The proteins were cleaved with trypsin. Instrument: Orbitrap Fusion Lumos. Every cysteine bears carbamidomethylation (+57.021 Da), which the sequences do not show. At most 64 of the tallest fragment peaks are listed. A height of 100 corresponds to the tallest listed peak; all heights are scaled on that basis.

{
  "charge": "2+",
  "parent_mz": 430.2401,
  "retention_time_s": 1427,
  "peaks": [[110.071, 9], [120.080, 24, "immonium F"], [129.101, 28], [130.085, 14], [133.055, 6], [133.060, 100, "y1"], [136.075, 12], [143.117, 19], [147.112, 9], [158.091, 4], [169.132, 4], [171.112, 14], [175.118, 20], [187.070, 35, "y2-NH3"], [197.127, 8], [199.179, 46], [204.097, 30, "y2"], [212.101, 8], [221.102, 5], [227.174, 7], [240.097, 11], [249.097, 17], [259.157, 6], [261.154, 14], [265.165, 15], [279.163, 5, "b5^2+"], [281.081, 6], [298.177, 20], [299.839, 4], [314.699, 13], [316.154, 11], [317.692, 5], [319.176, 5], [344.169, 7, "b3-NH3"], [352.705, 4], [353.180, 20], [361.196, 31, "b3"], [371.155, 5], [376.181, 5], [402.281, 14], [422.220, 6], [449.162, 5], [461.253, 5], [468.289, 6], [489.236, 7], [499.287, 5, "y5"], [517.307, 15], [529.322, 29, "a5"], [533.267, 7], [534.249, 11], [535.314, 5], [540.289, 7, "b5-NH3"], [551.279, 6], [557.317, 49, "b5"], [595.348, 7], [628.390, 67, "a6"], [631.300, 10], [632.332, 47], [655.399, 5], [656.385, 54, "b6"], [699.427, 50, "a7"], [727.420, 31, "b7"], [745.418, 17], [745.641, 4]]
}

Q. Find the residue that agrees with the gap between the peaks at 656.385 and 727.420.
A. They sit 71.035 apart, and that matches alanine (A) (residue mass 71.037).

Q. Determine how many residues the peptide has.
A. It has 8 residues.

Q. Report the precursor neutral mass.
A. The neutral mass is 858.466 Da, from (m/z − 1.00728) × 2.

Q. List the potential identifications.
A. FGRPVVAN
Confidence: 0.95

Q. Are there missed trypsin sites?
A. Zero.

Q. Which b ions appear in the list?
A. b3, b5, b6 and b7.